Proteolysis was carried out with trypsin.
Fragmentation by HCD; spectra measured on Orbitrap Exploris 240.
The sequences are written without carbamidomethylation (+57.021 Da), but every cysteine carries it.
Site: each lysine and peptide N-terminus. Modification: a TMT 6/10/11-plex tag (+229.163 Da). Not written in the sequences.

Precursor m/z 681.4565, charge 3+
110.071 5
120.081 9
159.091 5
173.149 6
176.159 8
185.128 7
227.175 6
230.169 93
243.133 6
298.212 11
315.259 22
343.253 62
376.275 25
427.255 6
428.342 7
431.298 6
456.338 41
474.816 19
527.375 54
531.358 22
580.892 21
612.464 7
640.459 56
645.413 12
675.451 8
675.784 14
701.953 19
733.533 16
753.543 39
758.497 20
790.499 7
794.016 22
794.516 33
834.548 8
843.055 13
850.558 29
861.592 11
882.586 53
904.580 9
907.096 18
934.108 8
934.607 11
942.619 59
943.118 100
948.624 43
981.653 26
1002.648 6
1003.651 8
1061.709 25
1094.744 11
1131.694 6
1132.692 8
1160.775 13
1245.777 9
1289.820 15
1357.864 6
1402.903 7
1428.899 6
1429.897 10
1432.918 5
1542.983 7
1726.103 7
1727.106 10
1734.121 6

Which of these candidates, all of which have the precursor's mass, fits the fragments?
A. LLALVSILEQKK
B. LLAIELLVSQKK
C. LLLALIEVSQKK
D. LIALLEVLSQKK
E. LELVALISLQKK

LIALLEVLSQKK, candidate D.

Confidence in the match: near certain, 99%
Peak annotations:
intact tag 230.169
b1 343.253
b4 640.459
b3 527.375
b6 882.586
y4 948.624
b2 456.338
b5 753.543
y10^2+ M+1 794.516
y11^2+ 850.558
b7 981.653
y1 376.275
y5 1061.709
a1 315.259
y10^2+ 794.016
y5^2+ 531.358
y6^2+ 580.892
y9^2+ 758.497
y4^2+ 474.816
y8^2+ 701.953
y2 733.533
y7 1289.820
precursor-17^3+ 675.784
y6 1160.775
y7^2+ 645.413
internal IAL 298.212
y3 861.592
b8 1094.744
precursor-18^3+ 675.451
internal IA 185.128
y8 1402.903
a2 428.342
a4 612.464
y3^2+ 431.298
internal LL 227.175
internal ALLE 427.255
internal LE 243.133